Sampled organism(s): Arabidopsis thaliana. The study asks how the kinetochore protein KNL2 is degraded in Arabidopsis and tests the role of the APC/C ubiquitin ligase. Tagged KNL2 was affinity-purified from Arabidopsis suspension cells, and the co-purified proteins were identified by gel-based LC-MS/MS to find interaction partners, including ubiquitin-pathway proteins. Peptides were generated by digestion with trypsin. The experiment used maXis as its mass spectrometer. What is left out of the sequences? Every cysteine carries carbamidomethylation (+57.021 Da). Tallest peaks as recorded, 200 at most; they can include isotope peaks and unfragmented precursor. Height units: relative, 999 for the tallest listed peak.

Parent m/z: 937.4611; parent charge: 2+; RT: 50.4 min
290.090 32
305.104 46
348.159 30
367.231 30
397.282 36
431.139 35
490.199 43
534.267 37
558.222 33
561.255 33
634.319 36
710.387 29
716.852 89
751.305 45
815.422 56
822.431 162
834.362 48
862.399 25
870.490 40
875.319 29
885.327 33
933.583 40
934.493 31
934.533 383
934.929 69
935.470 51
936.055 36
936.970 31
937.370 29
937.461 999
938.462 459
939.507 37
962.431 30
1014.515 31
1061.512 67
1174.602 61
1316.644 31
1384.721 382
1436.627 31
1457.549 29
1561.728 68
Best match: DDMKPIIVQNADDIMR (confidence 90%)
Molecular formula: C78H132N22O27S2
Calculated mass: 1872.9074 Da
Explained intensity: 48%
Bonds covered: 7 of 15
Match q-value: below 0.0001
Residues the ladder does not order: M3-K4, P5-I6, N10-D12, D13-R16
What each peak is: b4 at 490.20 | y4 at 534.27 | y14++ at 822.43 | y7 at 834.36 | prec++ at 937.46 | y8 at 962.43 | y9 at 1061.51 | y10 at 1174.60 | y12 at 1384.72